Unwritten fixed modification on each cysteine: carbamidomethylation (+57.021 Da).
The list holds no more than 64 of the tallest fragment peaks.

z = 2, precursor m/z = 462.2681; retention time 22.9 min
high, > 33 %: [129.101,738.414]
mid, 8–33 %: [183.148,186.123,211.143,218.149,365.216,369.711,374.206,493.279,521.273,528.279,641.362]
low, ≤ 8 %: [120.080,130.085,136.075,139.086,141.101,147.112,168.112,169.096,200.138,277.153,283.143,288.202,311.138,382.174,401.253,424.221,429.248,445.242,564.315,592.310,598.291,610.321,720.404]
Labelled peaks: 147.112 [y1 +K] | 218.149 [y2 +A] | 365.216 [y3 +F] | 528.279 [y4 +Y] | 641.362 [y5 +L] | 738.414 [y6 +P] | 369.711 [y6 2+] | 186.123 [b2 +GK] | 129.101 [y1-H2O] | 130.085 [y1-NH3] | 200.138 [y2-H2O] | 168.112 [b2-H2O] | 169.096 [b2-NH3] | 183.148 [internal-PL-CO] | 211.143 [internal-PL] | 277.153 [internal-LY] | 283.143 [internal-YF-CO] | 311.138 [internal-YF] | 374.206 [internal-PLY] | 382.174 [internal-YFA] | 424.221 [internal-LYF] | 521.273 [internal-PLYF] | 592.310 [internal-PLYFA] | 120.080 [imm(F)] | 136.075 [imm(Y)]
Shortlist:
1. GKPLYFAK 0.99
Chemical formula: C46H70N10O10; Theoretical neutral mass: 922.5276 Da; Explained intensity: 92%; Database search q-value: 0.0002; Protein's organism: Flavobacterium johnsoniae; Precursor neutral mass: 922.522 Da; Residues the ladder does not order: G1-K2

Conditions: Sample origin: Flavobacterium johnsoniae UW101. Sample conditions: strain: UW101; material: soluble fraction; extract: SDS-PAGE gel bands, trypsin digest. The protein sample was treated with trypsin for digestion. Acquisition was done on Orbitrap Fusion Lumos.